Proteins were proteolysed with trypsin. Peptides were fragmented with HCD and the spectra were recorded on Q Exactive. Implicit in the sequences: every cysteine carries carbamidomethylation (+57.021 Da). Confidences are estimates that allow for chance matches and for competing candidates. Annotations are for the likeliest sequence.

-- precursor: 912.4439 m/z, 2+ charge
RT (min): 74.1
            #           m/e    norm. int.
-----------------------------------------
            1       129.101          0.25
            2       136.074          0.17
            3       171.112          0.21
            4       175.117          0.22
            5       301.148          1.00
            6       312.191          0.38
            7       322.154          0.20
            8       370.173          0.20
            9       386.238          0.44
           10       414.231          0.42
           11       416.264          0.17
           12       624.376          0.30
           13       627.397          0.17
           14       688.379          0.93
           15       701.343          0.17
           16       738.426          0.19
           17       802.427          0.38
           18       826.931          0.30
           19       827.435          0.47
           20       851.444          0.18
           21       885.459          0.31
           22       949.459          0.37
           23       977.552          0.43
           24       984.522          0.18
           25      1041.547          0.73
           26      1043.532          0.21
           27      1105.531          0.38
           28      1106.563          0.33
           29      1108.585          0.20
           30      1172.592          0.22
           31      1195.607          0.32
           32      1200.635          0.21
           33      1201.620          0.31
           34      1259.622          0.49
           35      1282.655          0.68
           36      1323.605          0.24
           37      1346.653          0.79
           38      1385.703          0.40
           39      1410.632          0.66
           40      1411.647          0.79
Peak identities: 175.117 is y(1)+; 301.148 is b(4)+; 322.154 is y(2)+; 386.238 is a(5)+; 414.231 is b(5)+; 624.376 is y(6)-CH4SO+; 688.379 is y(6)+; 802.427 is y(7)+; 885.459 is y(8)-CH4SO+; 949.459 is y(8)+; 984.522 is y(9)-CH4SO+; 1041.547 is y(10)-CH4SO+; 1105.531 is y(10)+; 1323.605 is y(12)+; 1346.653 is y(13)-CH4SO+; 1410.632 is y(13)+; 1411.647 is y(13)+ M+1
Top candidate: SGVGISSMGVM(+15.99)NPGLVM(+15.99)R (0.99)
Formula: C74H130N22O25S3
Monoisotopic mass: 1822.8740 Da
Precursor mass error: -0.4 ppm
Intensity explained: 56%
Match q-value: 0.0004
Order not shown by the fragments: S1-G4, S7-M8, G9-V10, P13-V16